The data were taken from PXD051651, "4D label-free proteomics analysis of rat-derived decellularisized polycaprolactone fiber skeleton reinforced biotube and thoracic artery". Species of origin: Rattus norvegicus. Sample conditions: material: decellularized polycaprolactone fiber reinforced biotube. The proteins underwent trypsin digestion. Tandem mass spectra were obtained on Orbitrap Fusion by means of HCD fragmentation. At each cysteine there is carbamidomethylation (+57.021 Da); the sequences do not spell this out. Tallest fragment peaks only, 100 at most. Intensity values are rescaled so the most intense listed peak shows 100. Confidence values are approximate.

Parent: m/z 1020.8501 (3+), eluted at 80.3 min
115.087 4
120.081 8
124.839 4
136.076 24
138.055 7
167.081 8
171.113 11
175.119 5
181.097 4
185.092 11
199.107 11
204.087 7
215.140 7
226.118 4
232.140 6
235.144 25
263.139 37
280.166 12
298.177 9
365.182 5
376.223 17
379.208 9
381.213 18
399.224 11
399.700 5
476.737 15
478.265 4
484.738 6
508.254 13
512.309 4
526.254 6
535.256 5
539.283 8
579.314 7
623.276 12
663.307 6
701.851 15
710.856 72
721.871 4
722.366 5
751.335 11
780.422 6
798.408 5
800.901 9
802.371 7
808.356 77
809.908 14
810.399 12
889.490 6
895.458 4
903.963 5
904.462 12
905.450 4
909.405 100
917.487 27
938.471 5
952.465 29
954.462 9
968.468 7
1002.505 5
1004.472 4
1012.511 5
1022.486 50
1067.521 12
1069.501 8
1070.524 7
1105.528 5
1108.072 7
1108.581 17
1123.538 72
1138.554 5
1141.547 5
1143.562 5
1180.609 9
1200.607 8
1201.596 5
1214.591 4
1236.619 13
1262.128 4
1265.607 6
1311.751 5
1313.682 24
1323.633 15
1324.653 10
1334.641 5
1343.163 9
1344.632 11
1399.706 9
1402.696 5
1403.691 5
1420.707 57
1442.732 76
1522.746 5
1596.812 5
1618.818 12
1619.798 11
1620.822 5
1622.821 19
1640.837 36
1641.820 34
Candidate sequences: {"VYIYLQHPEGIEPTPSLTLTGQDEFGR": "99%"}
Chemical formula: C139H210N34O44; Calculated mass: 3059.5240 Da; Mass error: +1.5 ppm; Matched intensity: 72%
Fragment assignments: y1 = 175.12, y2 = 232.14, y3 = 379.21, y4 = 508.25, y5 = 623.28, y6 = 751.34, y7 = 808.36, y8 = 909.41, y9 = 1022.49, y10 = 1123.54, y11 = 1236.62, y13 = 1420.71, y13(2+) = 710.86, y15 = 1618.82, y15(2+) = 809.91, y24(2+) = 1343.16, y25(2+) = 1399.71, b2 = 263.14, b3 = 376.22, b4 = 539.28, b6 = 780.42, b7 = 917.49, b10 = 1200.61, b11 = 1313.68, b12 = 1442.73, b12(2+) = 721.87, b14 = 1640.84, y9-H2O = 1004.47, y10-H2O = 1105.53, y13-H2O = 1402.70, y13-NH3 = 1403.69, y13-H2O(2+) = 701.85, y15-H2O(2+) = 800.90, y24-NH3(2+) = 1334.64, b13-NH3 = 1522.75, b14-H2O = 1622.82, b16-H2O(2+) = 903.96, a2 = 235.14, a7 = 889.49, PS-H2O internal = 167.08, GI internal = 171.11, PT-H2O internal = 181.10, PS internal = 185.09, PT internal = 199.11, LT internal = 215.14, PSL-H2O internal = 280.17, PSL internal = 298.18, TPSL internal = 399.22, PSLTL internal = 512.31, PEGIE internal = 526.25, imm. F = 120.08, imm. Y = 136.08, b12(2+)+i = 722.37